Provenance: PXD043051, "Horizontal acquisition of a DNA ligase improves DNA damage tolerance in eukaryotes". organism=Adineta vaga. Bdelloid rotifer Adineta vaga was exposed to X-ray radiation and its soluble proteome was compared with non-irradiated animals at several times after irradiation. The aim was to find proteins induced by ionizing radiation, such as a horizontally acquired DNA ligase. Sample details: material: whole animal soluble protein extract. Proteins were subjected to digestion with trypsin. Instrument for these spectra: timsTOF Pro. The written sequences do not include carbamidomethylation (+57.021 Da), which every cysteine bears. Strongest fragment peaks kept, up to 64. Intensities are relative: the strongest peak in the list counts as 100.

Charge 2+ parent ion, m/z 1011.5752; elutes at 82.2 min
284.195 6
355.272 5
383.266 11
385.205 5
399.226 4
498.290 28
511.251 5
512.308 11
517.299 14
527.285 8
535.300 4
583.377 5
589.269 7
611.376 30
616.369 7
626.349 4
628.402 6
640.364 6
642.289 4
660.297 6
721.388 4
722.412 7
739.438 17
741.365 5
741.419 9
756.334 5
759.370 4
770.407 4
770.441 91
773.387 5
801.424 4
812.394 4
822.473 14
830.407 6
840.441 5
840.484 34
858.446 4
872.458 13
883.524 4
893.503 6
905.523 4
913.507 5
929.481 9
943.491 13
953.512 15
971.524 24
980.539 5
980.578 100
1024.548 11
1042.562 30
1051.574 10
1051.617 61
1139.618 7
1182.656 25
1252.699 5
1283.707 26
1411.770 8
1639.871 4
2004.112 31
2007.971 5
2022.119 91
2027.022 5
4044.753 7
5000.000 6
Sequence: IVAVDLQTMAPLPGVEQIK
Conf.: 99%
Formula: C91H156N22O27S | Theoretical neutral mass: 2021.1231 Da | Mass error: +6.3 ppm | Explained intensity: 64% | Precursor neutral mass: 2021.136 Da | Stretches of unproven order: I1-A3, P13-G14, E16-K19
Fragment annotation:
284.195 6 b3
355.272 5 a4
383.266 11 b4
385.205 5 ?
399.226 4 internal AVDL
498.290 28 b5
511.251 5 internal PGVEQ
512.308 11 ?
517.299 14 y4
527.285 8 ?
535.300 4 ?
583.377 5 ?
589.269 7 ?
611.376 30 b6
616.369 7 y5
626.349 4 ?
628.402 6 ?
640.364 6 ?
642.289 4 ?
660.297 6 ?
721.388 4 ?
722.412 7 b7-NH3
739.438 17 b7
741.365 5 ?
741.419 9 ?
756.334 5 ?
759.370 4 ?
770.407 4 ?
770.441 91 y7
773.387 5 ?
801.424 4 ?
812.394 4 ?
822.473 14 b8-H2O
830.407 6 ?
840.441 5 ?
840.484 34 b8
858.446 4 ?
872.458 13 ?
883.524 4 y8
893.503 6 ?
905.523 4 ?
913.507 5 ?
929.481 9 ?
943.491 13 ?
953.512 15 b9-H2O
971.524 24 b9
980.539 5 ?
980.578 100 y9
1024.548 11 b10-H2O
1042.562 30 b10
1051.574 10 ?
1051.617 61 y10
1139.618 7 b11
1182.656 25 y11
1252.699 5 b12
1283.707 26 y12
1411.770 8 y13
1639.871 4 y15
2004.112 31 ?
2007.971 5 ?
2022.119 91 ?
2027.022 5 ?
4044.753 7 ?
5000.000 6 ?